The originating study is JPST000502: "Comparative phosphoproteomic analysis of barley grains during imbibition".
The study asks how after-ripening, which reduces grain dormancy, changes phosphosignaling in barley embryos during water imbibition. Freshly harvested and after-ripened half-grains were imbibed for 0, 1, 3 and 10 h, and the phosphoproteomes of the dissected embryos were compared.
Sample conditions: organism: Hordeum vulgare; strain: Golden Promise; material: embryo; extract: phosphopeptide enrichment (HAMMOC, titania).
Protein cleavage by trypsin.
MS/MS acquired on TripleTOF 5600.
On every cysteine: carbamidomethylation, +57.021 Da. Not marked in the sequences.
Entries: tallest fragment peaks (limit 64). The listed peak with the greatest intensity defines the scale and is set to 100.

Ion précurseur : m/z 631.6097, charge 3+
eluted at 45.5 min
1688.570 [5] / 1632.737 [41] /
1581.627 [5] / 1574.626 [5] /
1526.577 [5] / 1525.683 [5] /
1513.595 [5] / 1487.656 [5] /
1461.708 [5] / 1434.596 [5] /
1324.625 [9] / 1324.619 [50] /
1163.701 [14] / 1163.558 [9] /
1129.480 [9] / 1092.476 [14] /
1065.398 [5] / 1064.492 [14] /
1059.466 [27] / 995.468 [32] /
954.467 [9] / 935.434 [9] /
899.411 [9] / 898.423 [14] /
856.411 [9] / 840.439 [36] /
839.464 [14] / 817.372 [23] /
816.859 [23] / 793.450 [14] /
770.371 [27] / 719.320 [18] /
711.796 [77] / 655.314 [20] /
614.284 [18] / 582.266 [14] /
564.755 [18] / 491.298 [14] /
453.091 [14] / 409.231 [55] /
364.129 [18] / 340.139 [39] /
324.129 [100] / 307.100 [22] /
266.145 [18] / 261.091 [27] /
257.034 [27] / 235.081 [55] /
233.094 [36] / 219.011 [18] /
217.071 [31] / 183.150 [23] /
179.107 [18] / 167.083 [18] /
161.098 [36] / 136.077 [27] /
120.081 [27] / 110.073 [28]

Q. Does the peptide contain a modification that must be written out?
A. Yes, list phosphorylation on S7 and oxidation on M13.

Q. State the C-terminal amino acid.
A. It is arginine (R).

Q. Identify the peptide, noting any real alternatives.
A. EMPLPVS[+79.9663]PGADYM[+15.9949]PHR [near certain]

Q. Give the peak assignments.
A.
immonium H 110.073
immonium Y 136.077
a2 233.094
b2 261.091
b3-H2O 340.139
int. PVS[+79.9663] 364.129
y3 409.231
y10-H3PO4^2 564.755
y11-H3PO4^2 614.284
y12^2 711.796
y5 719.320
y14^2 816.859
y9-CH4SO 995.468
b10 1059.466
y12-H3PO4 1324.619
b14 1581.627
y14 1632.737

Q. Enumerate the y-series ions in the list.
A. y3, y5, y12 and y14.

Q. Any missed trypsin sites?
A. Zero.

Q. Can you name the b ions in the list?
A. b2, b10 and b14.

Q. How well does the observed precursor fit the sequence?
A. Expected m/z 631.6072; deviation +3.9 ppm.